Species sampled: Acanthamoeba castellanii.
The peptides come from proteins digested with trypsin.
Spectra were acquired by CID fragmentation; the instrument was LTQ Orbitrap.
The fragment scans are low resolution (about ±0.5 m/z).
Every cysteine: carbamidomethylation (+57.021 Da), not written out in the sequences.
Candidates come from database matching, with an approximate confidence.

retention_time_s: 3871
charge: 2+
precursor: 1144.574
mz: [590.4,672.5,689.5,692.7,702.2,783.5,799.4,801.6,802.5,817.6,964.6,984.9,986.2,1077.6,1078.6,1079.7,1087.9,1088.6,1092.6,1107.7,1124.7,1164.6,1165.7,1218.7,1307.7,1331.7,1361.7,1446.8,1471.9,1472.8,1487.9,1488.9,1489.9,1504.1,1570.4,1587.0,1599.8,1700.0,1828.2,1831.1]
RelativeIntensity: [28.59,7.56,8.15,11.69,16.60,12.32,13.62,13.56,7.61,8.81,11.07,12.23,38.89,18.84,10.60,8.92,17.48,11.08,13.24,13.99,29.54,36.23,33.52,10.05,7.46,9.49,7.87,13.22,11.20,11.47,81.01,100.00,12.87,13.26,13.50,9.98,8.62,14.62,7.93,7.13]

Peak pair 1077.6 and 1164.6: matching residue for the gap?
A gap of 87.0 fits serine (S), residue mass 87.0.

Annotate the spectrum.
y5 590.4; y6 +V 689.5; y7 +Q 817.6; y8 +F 964.6; y9 +L 1077.6; y10 +S 1164.6; y13 +PLL 1487.9; y14 +V 1587.0; y16 +ED 1831.1; b7 801.6; b10 +PLL 1124.7; b13 +SLF 1471.9; b14 +Q 1599.8; b16 +VE 1828.2; y6-NH3 672.5; y7-H2O 799.4; b7-H2O 783.5; b10-NH3 1107.7; b12-NH3 1307.7; b7 isotope 802.5; y9 isotope 1078.6; y10 isotope 1165.7; b13 isotope 1472.8

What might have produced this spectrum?
TLDQEDVPLLSLFQVEGDNR (99%)